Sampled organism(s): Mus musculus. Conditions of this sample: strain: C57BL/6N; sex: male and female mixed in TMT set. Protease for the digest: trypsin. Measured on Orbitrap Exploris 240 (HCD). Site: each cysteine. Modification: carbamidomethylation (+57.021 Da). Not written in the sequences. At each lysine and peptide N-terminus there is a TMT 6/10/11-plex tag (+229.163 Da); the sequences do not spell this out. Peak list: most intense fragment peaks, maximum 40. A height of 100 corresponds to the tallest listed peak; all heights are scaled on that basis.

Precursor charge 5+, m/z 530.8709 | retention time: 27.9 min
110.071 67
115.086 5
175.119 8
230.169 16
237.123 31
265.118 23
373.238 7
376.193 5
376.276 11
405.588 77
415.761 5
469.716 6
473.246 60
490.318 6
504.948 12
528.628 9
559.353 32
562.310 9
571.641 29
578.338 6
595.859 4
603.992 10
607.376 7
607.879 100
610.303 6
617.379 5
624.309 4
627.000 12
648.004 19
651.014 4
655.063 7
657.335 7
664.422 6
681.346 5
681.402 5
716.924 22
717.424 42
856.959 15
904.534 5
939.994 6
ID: NKEWRPQDAEPCAHPNSR
Probability: 99%
PTMs: only the fixed ones | Precursor mass error: -2.1 ppm | Intensity explained: 37% | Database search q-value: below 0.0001 | Protein: Phosphoenolpyruvate carboxykinase, cytosolic [GTP] (Pck1, Q9Z2V4) | Protein positions: 388-405 | Species: Mus musculus | Precursor neutral mass: 2649.318 Da
Fragment annotation:
110.071 67 immonium H
115.086 5 unknown
175.119 8 y1
230.169 16 whole tag
237.123 31 unknown
265.118 23 unknown
373.238 7 unknown
376.193 5 y3
376.276 11 unknown
405.588 77 unknown
415.761 5 b3(2+)
469.716 6 y8(2+)
473.246 60 y4
490.318 6 unknown
504.948 12 b8(3+)
528.628 9 b9(3+)
559.353 32 unknown
562.310 9 unknown
571.641 29 b10(3+)
578.338 6 b5-NH3(2+)
595.859 4 unknown
603.992 10 b11(3+)
607.376 7 unknown
607.879 100 unknown
610.303 6 y5
617.379 5 unknown
624.309 4 unknown
627.000 12 unknown
648.004 19 unknown
651.014 4 unknown
655.063 7 unknown
657.335 7 b12(3+)
664.422 6 unknown
681.346 5 y6
681.402 5 unknown
716.924 22 unknown
717.424 42 unknown
856.959 15 b10(2+)
904.534 5 unknown
939.994 6 unknown